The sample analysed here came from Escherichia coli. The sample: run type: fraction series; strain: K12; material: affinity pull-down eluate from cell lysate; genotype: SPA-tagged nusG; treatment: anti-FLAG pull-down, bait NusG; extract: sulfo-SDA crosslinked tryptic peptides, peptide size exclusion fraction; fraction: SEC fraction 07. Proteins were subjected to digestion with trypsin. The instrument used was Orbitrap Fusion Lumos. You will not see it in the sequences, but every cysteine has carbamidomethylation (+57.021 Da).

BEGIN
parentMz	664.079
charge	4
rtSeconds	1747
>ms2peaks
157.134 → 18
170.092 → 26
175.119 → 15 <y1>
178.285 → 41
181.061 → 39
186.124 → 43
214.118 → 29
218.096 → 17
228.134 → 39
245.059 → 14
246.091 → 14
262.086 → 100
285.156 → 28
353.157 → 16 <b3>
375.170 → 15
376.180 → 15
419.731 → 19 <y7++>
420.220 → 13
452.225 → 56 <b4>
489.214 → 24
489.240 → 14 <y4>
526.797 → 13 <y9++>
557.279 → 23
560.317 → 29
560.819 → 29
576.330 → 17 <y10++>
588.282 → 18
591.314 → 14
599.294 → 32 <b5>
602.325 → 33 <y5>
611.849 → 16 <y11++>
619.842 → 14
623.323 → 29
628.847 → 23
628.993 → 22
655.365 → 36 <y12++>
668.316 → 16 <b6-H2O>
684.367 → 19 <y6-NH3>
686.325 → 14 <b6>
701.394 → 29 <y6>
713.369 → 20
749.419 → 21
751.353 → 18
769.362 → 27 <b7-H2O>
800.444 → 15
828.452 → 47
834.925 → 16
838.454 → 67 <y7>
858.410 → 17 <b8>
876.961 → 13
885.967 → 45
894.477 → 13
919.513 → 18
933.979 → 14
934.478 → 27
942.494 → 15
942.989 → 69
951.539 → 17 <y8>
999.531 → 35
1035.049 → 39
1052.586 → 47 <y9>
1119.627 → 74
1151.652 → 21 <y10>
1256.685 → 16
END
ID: HSQVFSTAEDNQSAVTIHVLQGER
Assignment confidence: confident
Chemical formula: C112H177N35O40
Intensity explained: 31%
Bonds covered: 15 of 23
Source protein: Chaperone protein DnaK (dnaK, P0A6Z0)
Species: Escherichia coli